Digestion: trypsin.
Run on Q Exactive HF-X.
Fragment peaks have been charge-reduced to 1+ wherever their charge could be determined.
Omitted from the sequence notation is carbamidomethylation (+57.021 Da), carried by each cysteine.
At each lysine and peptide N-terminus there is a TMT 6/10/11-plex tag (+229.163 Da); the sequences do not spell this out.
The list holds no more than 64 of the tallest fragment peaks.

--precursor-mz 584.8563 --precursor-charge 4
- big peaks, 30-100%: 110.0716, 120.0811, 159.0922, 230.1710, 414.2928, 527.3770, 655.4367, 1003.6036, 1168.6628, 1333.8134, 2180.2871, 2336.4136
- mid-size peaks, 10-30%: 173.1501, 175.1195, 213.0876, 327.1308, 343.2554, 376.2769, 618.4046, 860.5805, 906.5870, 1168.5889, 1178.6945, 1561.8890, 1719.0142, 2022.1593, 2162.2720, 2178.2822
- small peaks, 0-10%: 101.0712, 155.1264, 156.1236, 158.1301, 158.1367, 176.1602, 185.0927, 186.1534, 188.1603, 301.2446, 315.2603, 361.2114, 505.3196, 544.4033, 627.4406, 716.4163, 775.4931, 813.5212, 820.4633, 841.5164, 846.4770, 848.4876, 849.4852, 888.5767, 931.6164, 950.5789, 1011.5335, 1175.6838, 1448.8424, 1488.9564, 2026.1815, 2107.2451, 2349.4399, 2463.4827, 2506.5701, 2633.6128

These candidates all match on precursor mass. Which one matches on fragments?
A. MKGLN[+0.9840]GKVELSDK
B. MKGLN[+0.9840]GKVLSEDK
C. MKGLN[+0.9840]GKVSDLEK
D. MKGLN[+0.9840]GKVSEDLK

C

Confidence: 0.98
Fragment matches: whole tag (230.1710) | b1 (361.2114) | y1 (376.2769) | y2 (505.3196) | y3 (618.4046) | b3 (775.4931) | y5 (820.4633) | a4 (860.5805) | b4 (888.5767) | b5 (1003.6036) | y8 (1333.8134) | y9 (1448.8424) | b10 (1719.0142) | prec (2336.4136)